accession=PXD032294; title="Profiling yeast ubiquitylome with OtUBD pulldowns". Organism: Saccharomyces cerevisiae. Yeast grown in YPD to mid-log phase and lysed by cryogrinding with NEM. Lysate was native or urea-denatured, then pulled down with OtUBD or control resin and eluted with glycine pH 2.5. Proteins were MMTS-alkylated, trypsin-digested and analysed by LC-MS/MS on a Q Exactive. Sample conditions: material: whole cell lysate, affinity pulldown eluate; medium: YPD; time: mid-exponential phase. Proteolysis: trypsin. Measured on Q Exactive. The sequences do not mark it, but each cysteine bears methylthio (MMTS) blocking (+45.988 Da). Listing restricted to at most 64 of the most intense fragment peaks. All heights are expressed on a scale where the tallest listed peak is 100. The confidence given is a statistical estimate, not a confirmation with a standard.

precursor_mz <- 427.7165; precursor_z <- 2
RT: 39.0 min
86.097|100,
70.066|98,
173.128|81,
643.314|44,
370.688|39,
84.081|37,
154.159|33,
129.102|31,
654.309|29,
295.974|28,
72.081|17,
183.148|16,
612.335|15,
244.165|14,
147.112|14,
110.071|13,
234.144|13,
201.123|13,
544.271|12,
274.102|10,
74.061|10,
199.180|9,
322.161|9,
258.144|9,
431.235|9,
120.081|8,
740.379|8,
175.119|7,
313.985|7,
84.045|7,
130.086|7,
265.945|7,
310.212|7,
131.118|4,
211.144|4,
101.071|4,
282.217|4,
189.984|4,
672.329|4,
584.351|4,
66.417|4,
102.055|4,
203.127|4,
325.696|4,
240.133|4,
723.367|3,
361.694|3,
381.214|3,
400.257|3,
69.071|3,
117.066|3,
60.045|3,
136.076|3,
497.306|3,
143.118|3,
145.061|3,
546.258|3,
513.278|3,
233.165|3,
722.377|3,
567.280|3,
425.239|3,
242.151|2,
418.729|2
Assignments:
147.112 → y1 +K
234.144 → y2 +S
381.214 → y3 +F
567.280 → y5 +GE
654.309 → y6 +S
201.123 → b2 +TV
129.102 → y1-H2O
130.086 → y1-NH3
74.061 → a1
173.128 → a2
274.102 → int SGE
60.045 → immonium S
72.081 → immonium V
84.045 → immonium E-H2O
84.081 → immonium K-NH3
102.055 → immonium E
120.081 → immonium F
Candidates:
#1 TVSGEFSK (98%)
Calculated mass: 853.4181 Da; Precursor error: +0.4 ppm; Bond coverage: 5 of 7; Protein match: Protein FMP27, mitochondrial (FMP27, Q06179); Protein positions: 1768-1775; Neutral mass: 853.418 Da